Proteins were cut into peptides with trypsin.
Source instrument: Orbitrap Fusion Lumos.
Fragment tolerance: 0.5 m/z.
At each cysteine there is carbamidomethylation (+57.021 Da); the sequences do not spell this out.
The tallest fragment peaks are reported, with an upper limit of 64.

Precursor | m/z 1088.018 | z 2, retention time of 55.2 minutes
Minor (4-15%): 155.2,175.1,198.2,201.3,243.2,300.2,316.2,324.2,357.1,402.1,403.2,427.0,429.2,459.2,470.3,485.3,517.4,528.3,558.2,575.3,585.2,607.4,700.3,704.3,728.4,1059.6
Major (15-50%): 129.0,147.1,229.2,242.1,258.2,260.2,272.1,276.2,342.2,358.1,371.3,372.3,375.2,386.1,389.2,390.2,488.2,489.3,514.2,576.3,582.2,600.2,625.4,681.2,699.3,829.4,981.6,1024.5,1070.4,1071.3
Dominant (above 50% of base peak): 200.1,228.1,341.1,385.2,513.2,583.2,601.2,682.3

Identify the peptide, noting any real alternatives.
NLIEDSTSQTQEGM[+15.9949]HLVEK
Estimated probability: 99%
Could also be: -

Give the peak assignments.
129.0 y(1)-18; 147.1 y(1); 200.1 a(2); 228.1 b(2); 276.2 y(2); 341.1 b(3); 357.1 y(3)-18; 358.1 y(3)-17; 375.2 y(3); 470.3 b(4) or y(4)-18; 488.2 y(4); 585.2 b(5); 625.4 y(5); 829.4 y(7)